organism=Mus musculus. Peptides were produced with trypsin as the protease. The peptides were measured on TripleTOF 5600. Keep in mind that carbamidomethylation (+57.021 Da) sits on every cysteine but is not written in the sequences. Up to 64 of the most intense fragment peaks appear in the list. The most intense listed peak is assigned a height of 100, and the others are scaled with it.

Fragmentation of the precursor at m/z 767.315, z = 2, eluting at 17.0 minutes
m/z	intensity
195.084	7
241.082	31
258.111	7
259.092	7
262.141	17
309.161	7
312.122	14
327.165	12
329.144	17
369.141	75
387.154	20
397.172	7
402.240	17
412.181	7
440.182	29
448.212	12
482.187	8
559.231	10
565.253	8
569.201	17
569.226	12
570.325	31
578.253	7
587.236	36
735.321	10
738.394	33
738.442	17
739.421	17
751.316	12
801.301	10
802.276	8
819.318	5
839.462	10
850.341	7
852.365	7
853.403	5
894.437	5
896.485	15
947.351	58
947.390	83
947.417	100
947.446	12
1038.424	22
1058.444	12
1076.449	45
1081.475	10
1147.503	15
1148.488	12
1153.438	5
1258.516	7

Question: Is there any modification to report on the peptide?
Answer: Negative.

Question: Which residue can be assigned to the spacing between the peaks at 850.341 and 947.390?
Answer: With a residue mass of 97.053, proline (P) matches the gap of 97.049.

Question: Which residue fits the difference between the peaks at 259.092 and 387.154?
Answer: Gap 128.062: glutamine (Q), residue mass 128.059.

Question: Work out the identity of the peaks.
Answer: {"y2 +DK": 262.141, "y4 +DA": 448.212, "y7 +GTE": 735.321, "y8 +D": 850.341, "y9 +P": 947.390, "y10 +E": 1076.449, "y11 +A": 1147.503, "b2 +EE": 259.092, "b3 +Q": 387.154, "b5 +AE": 587.236, "y5-H2O": 559.231, "y10-H2O": 1058.444, "y12-NH3": 1258.516, "b2-H2O": 241.082, "b3-H2O": 369.141, "b4-H2O": 440.182, "b5-H2O": 569.226, "internal-EQ": 258.111}

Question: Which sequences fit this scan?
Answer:
- EEQAEPDGTEDADK: 0.99